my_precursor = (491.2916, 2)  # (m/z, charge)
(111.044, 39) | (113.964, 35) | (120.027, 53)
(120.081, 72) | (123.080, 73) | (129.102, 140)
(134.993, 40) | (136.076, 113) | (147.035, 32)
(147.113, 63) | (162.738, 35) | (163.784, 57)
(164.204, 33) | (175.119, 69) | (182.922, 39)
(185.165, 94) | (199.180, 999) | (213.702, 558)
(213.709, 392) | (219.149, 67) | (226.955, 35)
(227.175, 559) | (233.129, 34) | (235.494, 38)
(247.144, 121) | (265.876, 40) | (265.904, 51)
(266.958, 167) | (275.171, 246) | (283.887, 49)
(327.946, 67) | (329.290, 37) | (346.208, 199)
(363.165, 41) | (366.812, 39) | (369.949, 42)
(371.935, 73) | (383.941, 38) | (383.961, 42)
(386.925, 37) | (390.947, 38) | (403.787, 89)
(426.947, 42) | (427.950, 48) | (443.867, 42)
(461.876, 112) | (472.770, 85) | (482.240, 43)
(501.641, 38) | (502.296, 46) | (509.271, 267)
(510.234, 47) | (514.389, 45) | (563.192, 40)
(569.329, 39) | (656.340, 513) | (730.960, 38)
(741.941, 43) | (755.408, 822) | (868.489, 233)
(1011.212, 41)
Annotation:
* 147.113 = y1
* 275.171 = y3
* 346.208 = y4
* 509.271 = y5
* 656.340 = y6
* 755.408 = y7
* 868.489 = y8
* 227.175 = b2
* 129.102 = y1-H2O
* 199.180 = a2
* 219.149 = internal-VF-CO
* 247.144 = internal-VF
* 363.165 = internal-YAGA
* 120.081 = imm. F
* 136.076 = imm. Y
Suggested sequence: ILVFYAGAK, confident
Calculated mass: 980.5695 Da; Precursor error: -0.9 ppm; Cleavages seen: 7 of 8; From protein: Slr2101 protein (slr2101, P73929); Location: 124-132; Order not fixed by the main ion series: G7-A8

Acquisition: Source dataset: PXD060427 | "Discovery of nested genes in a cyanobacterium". In terms of species, the sample is from Synechocystis sp. PCC 6803. The sample: strain: PCC 6803; material: cells; genotype: wild type with plasmid pVZ322S expressing Slr1079-3xFLAG; treatment: bait: Slr1079-3xFLAG; time: 24 h after rhamnose induction; medium: CD medium (high-density cultivation); extract: anti-FLAG co-immunoprecipitation eluate. Digested with trypsin. Data acquired on Q Exactive HF. Fragment m/z values are singly charged equivalents where a charge could be assigned, and as recorded otherwise.